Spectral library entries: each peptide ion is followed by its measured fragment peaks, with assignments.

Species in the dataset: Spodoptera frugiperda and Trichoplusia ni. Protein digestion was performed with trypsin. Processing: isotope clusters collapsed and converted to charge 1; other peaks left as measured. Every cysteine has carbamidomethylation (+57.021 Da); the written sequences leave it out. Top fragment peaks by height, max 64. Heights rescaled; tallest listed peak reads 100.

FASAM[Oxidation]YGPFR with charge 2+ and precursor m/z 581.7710
	110.072 (30%)
	120.081 (100%) imm F
	129.103 (25%)
	130.087 (9%)
	131.082 (6%)
	136.076 (30%) imm Y
	139.087 (4%)
	141.066 (4%)
	147.113 (14%)
	156.077 (4%)
	159.077 (8%)
	167.082 (15%)
	173.129 (6%)
	175.119 (21%) y1
	183.113 (7%)
	184.107 (4%)
	185.092 (10%)
	191.118 (43%) a2
	199.072 (5%)
	201.124 (9%)
	212.103 (16%)
	215.139 (6%)
	217.083 (6%)
	219.113 (24%) b2
	227.103 (7%)
	228.134 (5%)
	229.118 (6%)
	235.083 (16%)
	245.077 (9%)
	248.161 (5%)
	252.110 (30%)
	256.095 (7%)
	282.110 (7%)
	288.136 (7%) b3-H2O
	295.140 (6%)
	306.147 (6%) b3
	313.152 (8%)
	358.165 (6%)
	371.240 (14%)
	412.135 (4%)
	419.241 (8%) y3
	459.236 (4%) y4-NH3
	476.263 (25%) y4
	478.197 (6%)
	485.198 (10%)
	554.214 (14%)
	639.326 (35%) y5
	663.273 (9%)
	691.273 (19%)
	722.363 (21%) y6-CH4SO
	786.361 (16%) y6
	793.401 (13%) y7-CH4SO
	855.337 (9%)
	857.401 (8%) y7
	869.430 (4%)
	880.432 (41%) y8-CH4SO
	911.360 (7%)
	938.370 (20%)
	944.430 (23%) y8
	951.470 (10%) y9-CH4SO
	956.386 (23%)
	1015.471 (6%) y9
	1149.465 (5%)
	1167.484 (11%)
Chance of being right: 95%

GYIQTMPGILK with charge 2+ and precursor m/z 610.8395
	110.072 (37%)
	120.081 (97%)
	129.102 (51%) y1-H2O
	130.086 (25%) y1-NH3
	136.076 (47%) imm Y
	141.066 (16%)
	143.118 (24%)
	145.061 (21%)
	147.113 (43%) y1
	155.082 (17%)
	155.118 (55%)
	159.077 (17%)
	169.061 (18%)
	171.113 (14%)
	173.056 (37%)
	173.092 (14%)
	173.129 (19%)
	175.119 (18%)
	186.087 (54%)
	187.072 (27%)
	193.097 (47%) a2
	197.129 (12%)
	199.181 (15%)
	201.087 (17%)
	201.124 (16%)
	203.121 (33%)
	215.139 (15%)
	217.097 (12%)
	221.092 (23%) b2
	228.134 (27%)
	242.150 (13%)
	254.150 (19%)
	260.197 (26%) y2
	261.157 (22%)
	268.166 (23%)
	274.103 (17%)
	288.134 (19%)
	294.148 (43%)
	300.155 (23%)
	302.098 (100%)
	314.172 (30%)
	329.219 (15%)
	333.158 (13%)
	369.177 (14%)
	372.194 (13%)
	387.194 (16%)
	393.216 (28%)
	413.240 (26%)
	415.183 (16%)
	461.203 (20%)
	527.356 (66%) y5
	533.238 (23%)
	537.272 (12%)
	590.268 (14%)
	642.383 (23%)
	703.353 (33%)
	706.381 (22%)
	720.393 (40%)
	741.451 (25%)
	759.445 (17%) y7
	788.361 (14%)
	805.452 (19%)
	816.436 (23%)
	1129.546 (16%)
Chance of being right: 99%

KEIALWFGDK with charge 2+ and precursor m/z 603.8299
	110.072 (21%)
	120.081 (50%) imm F
	129.102 (100%) y1-H2O
	130.086 (15%) y1-NH3
	136.076 (36%)
	141.102 (8%)
	147.113 (24%) y1
	155.118 (6%)
	158.092 (7%)
	159.077 (6%)
	159.092 (17%) imm W
	159.112 (7%)
	175.119 (28%)
	183.113 (13%)
	183.149 (25%)
	187.072 (7%)
	197.129 (7%)
	199.181 (9%)
	200.139 (22%)
	201.124 (6%)
	203.066 (6%)
	211.108 (11%)
	211.144 (22%)
	213.123 (6%)
	215.139 (9%)
	217.133 (7%)
	226.118 (9%)
	228.134 (50%)
	240.134 (21%) b2-H2O
	241.117 (8%) b2-NH3
	244.166 (18%)
	258.144 (12%) b2
	261.124 (12%)
	262.140 (11%) y2
	310.211 (6%)
	314.171 (8%) int. EIA
	319.161 (22%) y3
	346.179 (7%)
	371.195 (14%)
	466.230 (38%) y4
	472.253 (6%)
	611.322 (15%)
	614.326 (26%)
	652.309 (22%) y5
	720.367 (14%)
	765.393 (11%) y6
	770.425 (10%)
	771.416 (7%)
	817.421 (53%)
	836.431 (21%) y7
	949.515 (16%) y8
	968.494 (9%)
	1029.512 (12%)
	1046.539 (27%)
	1078.554 (13%) y9
	1081.575 (7%)
	1108.552 (18%)
	1126.565 (11%)
	1145.607 (20%)
	1232.645 (11%)
	1239.654 (13%)
	1289.661 (22%)
	1360.697 (15%)
	1562.757 (10%)
Chance of being right: 99%

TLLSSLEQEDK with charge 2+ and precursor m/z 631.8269
	110.072 (6%)
	112.087 (3%)
	115.087 (4%)
	120.081 (9%)
	129.066 (3%)
	129.103 (8%) y1-H2O
	130.087 (4%) y1-NH3
	136.076 (25%)
	140.082 (4%)
	143.118 (5%)
	147.113 (7%) y1
	157.061 (3%)
	158.092 (4%)
	169.133 (2%)
	173.129 (5%) int. LS-CO
	174.055 (4%)
	175.119 (15%)
	183.056 (5%)
	187.144 (100%) a2
	191.082 (3%)
	197.128 (3%) b2-H2O
	199.181 (3%)
	201.123 (6%) int. LS
	212.139 (5%)
	215.139 (44%) b2
	230.150 (3%)
	233.165 (6%)
	240.098 (4%) int. EQ-H2O
	243.133 (3%) int. LE
	249.160 (22%)
	255.145 (58%)
	258.109 (4%) int. EQ
	261.160 (22%)
	262.140 (5%) y2
	270.145 (5%)
	272.172 (21%)
	277.155 (13%)
	328.223 (3%) b3
	343.208 (8%)
	354.214 (8%)
	360.229 (3%)
	371.193 (3%) int. LEQ
	371.240 (3%)
	373.173 (4%) y3-H2O
	375.130 (4%)
	391.183 (4%) y3
	456.292 (6%)
	501.229 (3%) y4-H2O
	502.217 (6%) y4-NH3
	519.241 (7%) y4
	555.361 (2%)
	644.376 (3%)
	648.281 (7%) y5
	669.407 (6%)
	761.365 (5%) y6
	773.397 (3%)
	821.416 (5%)
	848.399 (11%) y7
	873.486 (3%)
	886.479 (2%)
	935.431 (23%) y8
	986.560 (3%)
	1030.503 (3%) y9-H2O
	1048.516 (20%) y9
Chance of being right: 99%

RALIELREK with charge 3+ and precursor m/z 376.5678
	110.072 (80%)
	112.087 (6%) imm R-NH3
	115.087 (11%)
	120.081 (22%)
	129.102 (46%) y1-H2O
	130.086 (25%) y1-NH3
	136.076 (64%)
	141.102 (8%)
	143.118 (31%)
	147.113 (29%) y1
	158.101 (18%)
	166.061 (10%)
	169.097 (6%)
	175.119 (34%)
	183.112 (10%)
	183.149 (7%)
	187.144 (7%)
	195.088 (7%)
	200.136 (6%)
	203.121 (45%)
	215.139 (7%)
	217.136 (7%)
	225.098 (6%)
	226.119 (16%)
	228.147 (21%) b2
	237.135 (8%)
	244.129 (10%)
	244.165 (14%)
	251.151 (11%)
	253.165 (8%)
	278.154 (17%)
	283.145 (11%)
	288.202 (6%)
	313.234 (44%) a3
	341.229 (100%) b3
	361.182 (14%)
	365.193 (12%)
	417.247 (15%)
	426.319 (19%) a4
	432.255 (12%) y3
	439.274 (7%)
	454.314 (28%) b4
	474.271 (6%)
	478.279 (9%)
	516.265 (9%)
	521.276 (29%)
	541.284 (8%)
	545.341 (48%) y4
	546.285 (6%)
	555.365 (7%) a5
	580.261 (11%)
	583.356 (14%) b5
	609.349 (9%)
	620.343 (18%)
	656.375 (7%) y5-H2O
	656.383 (13%)
	657.367 (12%)
	674.382 (40%) y5
	702.376 (19%)
	750.386 (7%)
	852.541 (11%) b7
	953.591 (8%)
	999.595 (22%)
	1127.688 (13%) precursor
Chance of being right: 99%